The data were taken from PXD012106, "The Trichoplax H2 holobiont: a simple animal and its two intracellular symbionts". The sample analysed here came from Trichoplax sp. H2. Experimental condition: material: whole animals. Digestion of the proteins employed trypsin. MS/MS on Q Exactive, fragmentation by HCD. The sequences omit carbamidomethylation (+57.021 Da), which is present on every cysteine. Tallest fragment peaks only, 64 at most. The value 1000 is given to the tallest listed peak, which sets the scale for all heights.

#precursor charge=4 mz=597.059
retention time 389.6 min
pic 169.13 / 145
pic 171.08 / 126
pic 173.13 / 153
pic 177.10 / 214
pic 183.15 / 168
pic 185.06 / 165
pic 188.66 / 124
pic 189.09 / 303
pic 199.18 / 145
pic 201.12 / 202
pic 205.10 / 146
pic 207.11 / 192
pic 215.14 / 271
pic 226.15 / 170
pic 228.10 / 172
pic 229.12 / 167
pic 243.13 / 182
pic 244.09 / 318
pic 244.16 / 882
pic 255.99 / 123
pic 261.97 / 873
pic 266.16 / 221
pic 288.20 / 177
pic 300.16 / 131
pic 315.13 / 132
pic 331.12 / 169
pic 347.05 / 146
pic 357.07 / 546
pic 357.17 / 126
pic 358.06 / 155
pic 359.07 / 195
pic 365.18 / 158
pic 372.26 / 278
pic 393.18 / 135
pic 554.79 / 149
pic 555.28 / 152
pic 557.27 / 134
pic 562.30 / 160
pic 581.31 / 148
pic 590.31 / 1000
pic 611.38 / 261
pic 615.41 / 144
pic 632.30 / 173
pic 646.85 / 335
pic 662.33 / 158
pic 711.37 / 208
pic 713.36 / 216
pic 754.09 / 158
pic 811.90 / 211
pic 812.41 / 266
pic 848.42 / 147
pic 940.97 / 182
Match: STGFLSGLSNELADQVEQHKPK (prob. 90%)
Elemental formula: C103H165N29O36; Share of listed intensity explained: 44%; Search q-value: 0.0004; From protein: Kinesin motor domain-containing protein (TRIADDRAFT_50560, B3S201); Residues: 940-961; Precursor neutral mass: 2384.207 Da; Stretches of unproven order: S1-T2, G3-F4, L5-L8, S9-N10, D14-H19, P21-K22
Ion assignments:
y10++	590.31
y2	244.16
y11++	646.85
b2	189.09
y3	372.26
y14++ 13C	812.41
y14++	811.90
y12++	711.37
b7-H2O	632.30
b3-H2O	228.10
y2-H2O	226.15
int SNE	331.12
a4	365.18
y9++	554.79
y10-H2O++	581.31
b4	393.18
int ADQ	315.13
int LAD	300.16
b2-H2O	171.08
int NEL	357.17